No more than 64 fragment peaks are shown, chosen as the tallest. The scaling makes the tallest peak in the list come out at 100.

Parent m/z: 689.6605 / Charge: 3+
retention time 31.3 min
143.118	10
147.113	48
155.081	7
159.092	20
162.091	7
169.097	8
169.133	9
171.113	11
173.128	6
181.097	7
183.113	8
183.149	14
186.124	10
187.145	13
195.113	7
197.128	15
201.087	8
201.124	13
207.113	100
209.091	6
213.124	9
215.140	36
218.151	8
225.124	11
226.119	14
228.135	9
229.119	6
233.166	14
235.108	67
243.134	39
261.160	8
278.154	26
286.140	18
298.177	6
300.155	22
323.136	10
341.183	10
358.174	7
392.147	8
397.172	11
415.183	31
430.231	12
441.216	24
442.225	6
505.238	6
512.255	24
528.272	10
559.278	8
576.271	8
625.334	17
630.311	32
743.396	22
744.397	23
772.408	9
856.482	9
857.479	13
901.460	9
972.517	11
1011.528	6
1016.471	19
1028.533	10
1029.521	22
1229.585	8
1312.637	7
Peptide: YAVDNKM[Oxidation]NVDEFLAYMK (confidence 99%)
Modified residues: oxidation on M7 | Calculated monoisotopic mass: 2065.9489 Da | Mass error: +5.2 ppm | Explained intensity: 38% | Bonds covered: 10 of 16 | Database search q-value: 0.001 | From protein: ATP citrate lyase, alpha subunit (aclA, A0A0K2G940) | Protein positions: 463-479 | Protein's organism: Nitrospira moscoviensis | Precursor neutral mass: 2065.960 Da
What each peak is:
147.11: y1
278.15: y2
441.22: y3
512.26: y4
625.33: y5
772.41: y6
901.46: y7
1016.47: y8
1229.59: y10
235.11: b2
442.23: y7-H2O++
207.11: a2
286.14: internal-AVD
358.17: internal-DNK
392.15: internal-DEF

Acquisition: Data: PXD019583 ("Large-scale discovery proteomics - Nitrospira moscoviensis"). Sample: Nitrospira moscoviensis. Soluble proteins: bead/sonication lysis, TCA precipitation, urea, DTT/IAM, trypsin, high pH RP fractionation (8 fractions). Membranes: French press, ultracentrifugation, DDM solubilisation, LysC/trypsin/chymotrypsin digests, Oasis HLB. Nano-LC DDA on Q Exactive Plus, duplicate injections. Recorded for this sample: strain: M-1; genome: NZ_CP011801.1; material: cells; medium: NOB mineral salts medium with nitrite; setting: membrane bioreactor, steady state; extract: membrane protein fraction (DDM solubilised). Protease: trypsin.